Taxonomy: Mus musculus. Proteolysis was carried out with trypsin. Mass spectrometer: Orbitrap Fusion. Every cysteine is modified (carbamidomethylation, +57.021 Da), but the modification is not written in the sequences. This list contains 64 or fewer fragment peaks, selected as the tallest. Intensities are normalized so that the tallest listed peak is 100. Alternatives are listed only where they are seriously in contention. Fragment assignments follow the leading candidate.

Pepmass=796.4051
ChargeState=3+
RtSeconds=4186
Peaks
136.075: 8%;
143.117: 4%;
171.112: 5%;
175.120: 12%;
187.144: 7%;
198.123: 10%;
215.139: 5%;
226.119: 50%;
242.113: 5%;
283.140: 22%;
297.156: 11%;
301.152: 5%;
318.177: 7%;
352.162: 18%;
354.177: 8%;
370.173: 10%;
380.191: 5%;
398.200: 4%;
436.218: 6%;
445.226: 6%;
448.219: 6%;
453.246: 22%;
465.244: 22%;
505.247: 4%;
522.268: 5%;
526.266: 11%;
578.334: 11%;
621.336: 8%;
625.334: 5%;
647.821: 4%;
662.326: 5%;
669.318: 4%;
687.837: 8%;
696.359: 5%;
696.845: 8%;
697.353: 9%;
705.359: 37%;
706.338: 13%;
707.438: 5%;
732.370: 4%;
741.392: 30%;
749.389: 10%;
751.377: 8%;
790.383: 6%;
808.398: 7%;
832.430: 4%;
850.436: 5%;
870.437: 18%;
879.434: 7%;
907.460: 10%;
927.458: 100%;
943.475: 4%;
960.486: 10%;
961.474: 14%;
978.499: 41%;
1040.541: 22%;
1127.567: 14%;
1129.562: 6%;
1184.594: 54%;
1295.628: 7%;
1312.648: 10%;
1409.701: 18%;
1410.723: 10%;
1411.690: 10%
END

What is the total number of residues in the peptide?
Its length is 23 residues.

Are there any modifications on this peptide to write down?
Modified: yes (methylation on E22).

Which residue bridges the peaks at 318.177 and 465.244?
Gap of 147.067 observed, consistent with residue mass 147.068 for phenylalanine (F).

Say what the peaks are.
175.120 y1 +R, 318.177 y2 +E(me), 465.244 y3 +F, 578.334 y4 +L, 741.392 y5 +Y, 870.437 y6 +E, 927.458 y7 +G, 1040.541 y8 +L, 1127.567 y9 +S, 1184.594 y10 +G, 1312.648 y11 +Q, 1409.701 y12 +P, 705.359 y12 2+, 171.112 b2 +VA, 453.246 b5 +GPQ, 621.336 b7 +PA, 749.389 b8 +Q, 850.436 b9 +T, 907.460 b10 +G, 978.499 b11 +A, 301.152 y2-NH3, 448.219 y3-NH3, 1295.628 y11-NH3, 647.821 y11-H2O 2+, 696.359 y12-H2O 2+, 696.845 y12-NH3 2+, 436.218 b5-NH3, 732.370 b8-NH3, 832.430 b9-H2O, 960.486 b11-H2O, 961.474 b11-NH3, 143.117 a2, 198.123 int PQ-CO, 226.119 int PQ, 283.140 int GPQ, 297.156 int QPA, 354.177 int AGPQ, 370.173 int PQGS, 380.191 int GPQP, 398.200 int PAQT, 522.268 int PQPAQ, 136.075 immonium Y, 697.353 y12-NH3 2+ 13C

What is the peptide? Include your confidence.
  VAGPQPAQTGAPQGSLGEYLFE(me)R (confidence 0.90)

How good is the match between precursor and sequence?
By calculation the m/z is 796.4045, which means an error of +0.7 ppm.

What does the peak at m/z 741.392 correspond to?
m/z 741.392 is labelled y5, which refers to the last 5 residues (YLFER), charge 1+.